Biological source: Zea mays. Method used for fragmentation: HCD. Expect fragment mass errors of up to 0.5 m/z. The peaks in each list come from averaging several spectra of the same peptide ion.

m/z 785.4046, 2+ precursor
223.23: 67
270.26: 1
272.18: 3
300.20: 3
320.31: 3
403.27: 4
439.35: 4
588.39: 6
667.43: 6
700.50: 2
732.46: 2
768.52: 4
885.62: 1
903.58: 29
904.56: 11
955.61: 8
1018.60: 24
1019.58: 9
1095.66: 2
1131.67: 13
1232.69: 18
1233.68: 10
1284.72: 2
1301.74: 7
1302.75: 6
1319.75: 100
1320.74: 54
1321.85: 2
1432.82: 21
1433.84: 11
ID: HLSTIDSEVLWNR (prob. 99%)
Mods: none
Molecular formula: C69H108N20O22
Matched intensity: 92%
Matched peaks: 223.23 [a2]; 272.18 [y2-NH3]; 320.31 [b3-H2O]; 439.35 [b4]; 588.39 [y4]; 667.43 [b6]; 885.62 [y7-H2O]; 903.58 [y7]; 904.56 [y7 13C]; 1018.60 [y8]; 1019.58 [y8 13C]; 1095.66 [b10]; 1131.67 [y9]; 1232.69 [y10]; 1233.68 [y10 13C]; 1301.74 [y11-H2O]; 1319.75 [y11]; 1320.74 [y11 13C]; 1432.82 [y12]; 1433.84 [y12 13C]